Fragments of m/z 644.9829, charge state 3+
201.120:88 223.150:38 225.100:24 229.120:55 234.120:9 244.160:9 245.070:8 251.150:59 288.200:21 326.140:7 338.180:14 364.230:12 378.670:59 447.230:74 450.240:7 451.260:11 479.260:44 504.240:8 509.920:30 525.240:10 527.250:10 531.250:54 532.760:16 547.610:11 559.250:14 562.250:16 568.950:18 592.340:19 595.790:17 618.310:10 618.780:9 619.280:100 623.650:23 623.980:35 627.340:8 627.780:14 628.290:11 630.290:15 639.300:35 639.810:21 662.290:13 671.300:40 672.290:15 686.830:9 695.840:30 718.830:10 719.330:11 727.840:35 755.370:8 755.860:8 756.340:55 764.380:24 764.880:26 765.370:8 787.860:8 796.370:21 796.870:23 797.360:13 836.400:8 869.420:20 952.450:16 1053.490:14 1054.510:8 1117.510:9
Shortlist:
  DLIHLSHTM(+15.99)LHGDGTNR (0.99)
Modifications: oxidation on M9; Monoisotopic mass: 1931.9272 Da; Precursor mass error: -0.2 ppm; Bonds covered: 11 of 16; Source protein: Carnitine O-palmitoyltransferase 2, mitochondrial (Cpt2, P18886); Position in protein: 334-350; Species: Rattus norvegicus; Neutral mass: 1931.927 Da
Fragment matches: 619.280 (y6); 201.120 (a2); 447.230 (y4); 378.670 (y7²⁺); 251.150 (IH internal); 756.340 (y7); 229.120 (b2); 531.250 (y14³⁺); 479.260 (b4); 671.300 (y12²⁺); 727.840 (y13²⁺); 623.980 (p-CH4SO³⁺ 13C); 639.300 (p-NH3³⁺); 695.840 (y13-CH4SO²⁺); 623.650 (p-CH4SO³⁺); 796.870 (y14²⁺ 13C); 796.370 (y14²⁺); 869.420 (y8); 592.340 (b5); 532.760 (b9²⁺); 952.450 (y9-CH4SO); 562.250 (y5); 559.250 (y10²⁺); 627.780 (y11²⁺); 338.180 (HLS internal); 662.290 (y12-H2O²⁺); 364.230 (LIH internal); 719.330 (y13-NH3²⁺); 718.830 (y13-H2O²⁺); 618.780 (y11-H2O²⁺); 1117.510 (y10); 787.860 (y14-NH3²⁺); 450.240 (b8-H2O²⁺)

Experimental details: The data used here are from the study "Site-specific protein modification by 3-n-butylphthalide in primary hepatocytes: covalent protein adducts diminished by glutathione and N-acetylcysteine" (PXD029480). Derived from Rattus norvegicus. Enzymatic digestion was performed using trypsin. The experiment used Q Exactive HF-X as its mass spectrometer.